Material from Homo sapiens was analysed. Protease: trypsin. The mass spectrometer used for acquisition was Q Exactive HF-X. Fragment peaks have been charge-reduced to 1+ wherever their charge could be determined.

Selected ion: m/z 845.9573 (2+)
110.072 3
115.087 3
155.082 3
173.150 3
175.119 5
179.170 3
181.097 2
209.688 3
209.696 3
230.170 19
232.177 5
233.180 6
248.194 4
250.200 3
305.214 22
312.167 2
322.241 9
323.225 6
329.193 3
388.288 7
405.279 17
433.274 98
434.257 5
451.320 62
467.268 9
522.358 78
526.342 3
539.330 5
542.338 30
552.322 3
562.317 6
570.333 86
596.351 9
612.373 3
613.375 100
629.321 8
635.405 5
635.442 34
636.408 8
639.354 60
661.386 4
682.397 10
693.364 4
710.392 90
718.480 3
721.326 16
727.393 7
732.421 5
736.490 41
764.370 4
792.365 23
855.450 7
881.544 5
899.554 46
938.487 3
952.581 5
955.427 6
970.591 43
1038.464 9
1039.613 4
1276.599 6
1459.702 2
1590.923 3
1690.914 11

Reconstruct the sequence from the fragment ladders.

Taking the precursor at m/z 845.9573 with its charge of 2+, we get a neutral mass of 1689.900 Da.

y ladder (C-terminus first), start = water + proton (19.018):
y1 451.320: +432.302 = K(+304.21)
y2 522.358: +71.038 = A
y3 635.442: +113.084 = L/I
y4 736.490: +101.048 = T
y5 899.554: +163.064 = Y
y6 970.591: +71.037 = A
Intact peptide (MH+) less the final y ion: 720.32 = an open gap

b ladder, read from the N-terminal end, beginning with a proton (1.007):
b1 433.274: +432.267 = Q with the terminal +304.21
b2 570.333: +137.059 = H
b3 721.326: +150.993 = C(+47.98)
b4 792.365: +71.039 = A
b5 955.427: +163.062 = Y

The assignment is [+304.2071]-QHC[+47.9847]AYTIAK[+304.2071], and calculation gives its mass as 1689.901 Da. The masses do not tell L from I, so that choice is not read from the ladders.

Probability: 0.90
What each peak is: imm. H = 110.072; cleaved tag = 305.214; a1 = 405.279; b1 = 433.274; y1 = 451.320; y2 = 522.358; a2 = 542.338; b2-18 = 552.322; b2 = 570.333; y3 = 635.442; y4-18 = 718.480; b3 = 721.326; y4 = 736.490; a4 = 764.370; b4 = 792.365; y5-18 = 881.544; y5 = 899.554; y6-18 = 952.581; b5 = 955.427; y6 = 970.591; b6-18 = 1038.464; prec = 1690.914